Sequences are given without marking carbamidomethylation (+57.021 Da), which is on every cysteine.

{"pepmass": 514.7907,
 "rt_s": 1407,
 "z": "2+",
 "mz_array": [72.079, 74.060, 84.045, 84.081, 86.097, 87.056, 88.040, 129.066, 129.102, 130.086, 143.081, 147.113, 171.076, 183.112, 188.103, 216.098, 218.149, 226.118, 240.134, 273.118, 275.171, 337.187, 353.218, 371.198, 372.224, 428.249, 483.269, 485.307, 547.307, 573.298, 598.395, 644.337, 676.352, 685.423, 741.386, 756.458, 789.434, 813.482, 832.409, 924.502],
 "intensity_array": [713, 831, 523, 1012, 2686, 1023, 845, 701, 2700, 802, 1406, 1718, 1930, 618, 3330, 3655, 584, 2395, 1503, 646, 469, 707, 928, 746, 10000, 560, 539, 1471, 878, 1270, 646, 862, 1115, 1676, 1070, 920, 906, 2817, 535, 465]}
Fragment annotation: {"74.06": "imm. T", "84.05": "imm. Q-NH3", "84.08": "imm. K-NH3", "86.10": "imm. L/I", "87.06": "a1", "129.07": "internal GA", "129.10": "y1-H2O", "130.09": "y1-NH3", "147.11": "y1", "188.10": "a2", "216.10": "b2", "226.12": "internal PQ", "273.12": "b3", "275.17": "y2", "372.22": "y3", "485.31": "y4", "598.40": "y5", "685.42": "y6", "756.46": "y7", "813.48": "y8"}
Rank 1: NTGASLLPQK
ID confidence: 99%
Other possibilities: -
PTMs: none; Error: +0.6 ppm; Bond coverage: 8 of 9; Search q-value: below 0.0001; From protein: Actin cytoskeleton-regulatory complex protein PAN1 (SMACR_05347, A0A8S8ZSI4); Location: 600-609; Species: Sordaria macrospora; Neutral mass: 1027.567 Da; Residues whose order the peaks leave open: N1-T2

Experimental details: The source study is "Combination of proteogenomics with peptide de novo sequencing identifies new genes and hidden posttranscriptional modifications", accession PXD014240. The sample originates from Sordaria macrospora. For digestion, trypsin was used.